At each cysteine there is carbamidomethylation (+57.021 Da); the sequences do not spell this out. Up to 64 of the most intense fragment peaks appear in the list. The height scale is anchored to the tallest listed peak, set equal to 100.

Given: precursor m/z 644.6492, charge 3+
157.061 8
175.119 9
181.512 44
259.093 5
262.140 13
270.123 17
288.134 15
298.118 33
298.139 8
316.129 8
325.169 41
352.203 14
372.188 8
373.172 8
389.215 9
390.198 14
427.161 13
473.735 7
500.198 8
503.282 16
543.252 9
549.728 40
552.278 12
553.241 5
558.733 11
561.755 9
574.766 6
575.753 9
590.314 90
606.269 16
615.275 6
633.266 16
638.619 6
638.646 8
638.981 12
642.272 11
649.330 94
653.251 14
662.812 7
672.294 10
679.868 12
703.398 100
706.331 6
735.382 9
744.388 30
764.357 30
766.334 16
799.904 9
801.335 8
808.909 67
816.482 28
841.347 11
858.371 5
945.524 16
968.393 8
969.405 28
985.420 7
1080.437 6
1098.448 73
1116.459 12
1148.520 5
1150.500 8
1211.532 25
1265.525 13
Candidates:
1) EWEEREQEILSIQDK, probability 99%
Mods: none | Theoretical neutral mass: 1930.9272 Da | Precursor mass error: -0.8 ppm | Bonds covered: 10 of 14 | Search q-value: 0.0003 | Observed mass: 1930.926 Da | Residues the ladder does not order: E1-W2, R5-Q7, D14-K15
Annotation:
157.061 8 none
175.119 9 none
181.512 44 none
259.093 5 internal-EE
262.140 13 y2
270.123 17 none
288.134 15 a2
298.118 33 b2-H2O
298.139 8 none
316.129 8 b2
325.169 41 none
352.203 14 y6 2+
372.188 8 y3-H2O
373.172 8 y3-NH3
389.215 9 none
390.198 14 y3
427.161 13 b3-H2O
473.735 7 none
500.198 8 none
503.282 16 y4
543.252 9 internal-EREQ
549.728 40 b8-H2O 2+
552.278 12 none
553.241 5 none
558.733 11 b8 2+
561.755 9 none
574.766 6 none
575.753 9 none
590.314 90 y5
606.269 16 b9-H2O 2+
615.275 6 b9 2+
633.266 16 none
638.619 6 none
638.646 8 p-H2O 3+
638.981 12 p-H2O 3+ iso1
642.272 11 none
649.330 94 none
653.251 14 none
662.812 7 b10-H2O 2+
672.294 10 none
679.868 12 y11 2+
703.398 100 y6
706.331 6 b11-H2O 2+
735.382 9 y12-H2O 2+
744.388 30 y12 2+
764.357 30 none
766.334 16 none
799.904 9 y13-H2O 2+
801.335 8 none
808.909 67 y13 2+
816.482 28 y7
841.347 11 b6-H2O
858.371 5 none
945.524 16 y8
968.393 8 none
969.405 28 b7-H2O
985.420 7 none
1080.437 6 none
1098.448 73 b8-H2O
1116.459 12 b8
1148.520 5 none
1150.500 8 none
1211.532 25 b9-H2O
1265.525 13 none

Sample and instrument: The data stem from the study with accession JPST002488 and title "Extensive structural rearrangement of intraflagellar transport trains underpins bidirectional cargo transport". The material is from Chlamydomonas reinhardtii. Conditions of this sample: strain: CC-4422 (dhc1b-3, mt+); genotype: dhc1b-3 temperature-sensitive dynein-2 heavy chain mutant; material: cilia; treatment: 34 °C for 10 hours, in situ DSSO cross-linking; medium: Tris-acetate-phosphate (TAP); extract: DSSO cross-linked peptides, size exclusion chromatography fraction; fraction: SEC B12. Proteins were digested with trypsin. The instrument used was Orbitrap Eclipse.